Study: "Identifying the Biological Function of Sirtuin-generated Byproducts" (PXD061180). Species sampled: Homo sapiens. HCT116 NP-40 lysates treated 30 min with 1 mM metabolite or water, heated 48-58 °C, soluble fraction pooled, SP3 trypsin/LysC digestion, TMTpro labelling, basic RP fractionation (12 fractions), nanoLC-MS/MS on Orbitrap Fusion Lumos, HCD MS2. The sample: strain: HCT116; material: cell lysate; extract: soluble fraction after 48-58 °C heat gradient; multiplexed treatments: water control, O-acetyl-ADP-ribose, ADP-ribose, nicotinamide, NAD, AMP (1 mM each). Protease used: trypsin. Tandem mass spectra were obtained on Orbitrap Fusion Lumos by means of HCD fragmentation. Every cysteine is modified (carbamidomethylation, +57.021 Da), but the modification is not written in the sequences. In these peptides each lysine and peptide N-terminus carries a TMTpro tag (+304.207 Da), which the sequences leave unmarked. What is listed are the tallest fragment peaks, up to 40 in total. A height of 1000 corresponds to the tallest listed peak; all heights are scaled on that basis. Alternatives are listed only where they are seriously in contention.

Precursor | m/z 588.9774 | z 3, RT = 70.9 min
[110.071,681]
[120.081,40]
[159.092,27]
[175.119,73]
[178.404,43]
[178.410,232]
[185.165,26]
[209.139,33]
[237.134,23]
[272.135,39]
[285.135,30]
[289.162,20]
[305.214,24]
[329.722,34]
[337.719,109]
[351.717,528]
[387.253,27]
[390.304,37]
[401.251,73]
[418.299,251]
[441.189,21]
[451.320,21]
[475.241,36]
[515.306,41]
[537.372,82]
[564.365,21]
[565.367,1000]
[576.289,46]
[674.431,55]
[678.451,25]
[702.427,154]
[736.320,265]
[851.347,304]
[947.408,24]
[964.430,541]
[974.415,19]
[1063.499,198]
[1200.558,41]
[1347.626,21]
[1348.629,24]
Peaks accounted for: {"y1 +R": 175.119, "y2 +N": 289.162, "y3 +W": 475.241, "y4 +T": 576.289, "y5 +C": 736.320, "y6 +D": 851.347, "y7 +L": 964.430, "y8 +V": 1063.499, "y9 +H": 1200.558, "y10 +F": 1347.626, "b1 +L": 418.299, "b2 +F": 565.367, "b3 +H": 702.427, "b3²⁺": 351.717, "b4²⁺ +V": 401.251, "b6²⁺ +LD": 515.306, "y2-NH3": 272.135, "y7-NH3": 947.408, "a1": 390.304, "a2": 537.372, "a3": 674.431, "int. HV-CO": 209.139, "int. HV": 237.134, "int. FH": 285.135, "imm. H": 110.071, "imm. F": 120.081, "imm. W": 159.092, "intact tag": 305.214, "y10+i": 1348.629}
Peptide matches:
1. LFHVLDCTWNR | secure
Elemental formula: C74[13C]7H122N20[15N]2O20S; Backbone bonds with an ion: 10 of 10; Source protein: Xyloside xylosyltransferase 1 (XXYLT1, Q8NBI6); Protein positions: 344-354; Protein's organism: Homo sapiens; Precursor neutral mass: 1763.910 Da; Residues whose order the peaks leave open: none